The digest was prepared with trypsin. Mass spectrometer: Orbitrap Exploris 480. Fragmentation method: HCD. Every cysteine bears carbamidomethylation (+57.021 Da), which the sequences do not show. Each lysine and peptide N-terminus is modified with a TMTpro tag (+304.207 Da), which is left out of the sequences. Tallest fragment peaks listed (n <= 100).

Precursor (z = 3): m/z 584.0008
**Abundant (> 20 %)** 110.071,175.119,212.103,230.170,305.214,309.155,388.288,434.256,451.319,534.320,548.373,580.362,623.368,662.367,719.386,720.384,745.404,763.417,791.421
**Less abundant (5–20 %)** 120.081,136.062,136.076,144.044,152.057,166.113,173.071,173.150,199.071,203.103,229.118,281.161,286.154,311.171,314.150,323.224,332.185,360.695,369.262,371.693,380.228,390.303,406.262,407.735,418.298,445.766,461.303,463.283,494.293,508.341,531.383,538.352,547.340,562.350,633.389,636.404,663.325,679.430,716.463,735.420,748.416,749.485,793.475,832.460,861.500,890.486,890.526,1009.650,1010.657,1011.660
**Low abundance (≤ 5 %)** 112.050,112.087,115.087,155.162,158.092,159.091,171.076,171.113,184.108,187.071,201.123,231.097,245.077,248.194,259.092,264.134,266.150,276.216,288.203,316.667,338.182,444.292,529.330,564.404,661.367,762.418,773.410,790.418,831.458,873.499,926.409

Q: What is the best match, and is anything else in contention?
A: ELDTPPNVEK (confidence 99%)

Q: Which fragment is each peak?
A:
| m/z | ion |
|---|---|
| 305.21 | tag ion |
| 309.16 | int PPN |
| 311.17 | int PNV |
| 406.26 | a(1) |
| 434.26 | b(1) |
| 445.77 | y(5) 2+ |
| 451.32 | y(1) |
| 494.29 | y(6) 2+ |
| 529.33 | b(2)-H2O |
| 547.34 | b(2) |
| 562.35 | y(2)-H2O |
| 580.36 | y(2) |
| 662.37 | b(3) |
| 679.43 | y(3) |
| 735.42 | a(4) |
| 745.40 | b(4)-H2O |
| 763.42 | b(4) |
| 793.48 | y(4) |
| 873.50 | y(5)-NH3 |
| 890.53 | y(5) |

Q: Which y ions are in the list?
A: y1, y2, y3, y4, y5 and y6.

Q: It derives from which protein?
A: Plexin-A3 (PLXNA3, P51805), residues 1319 to 1328.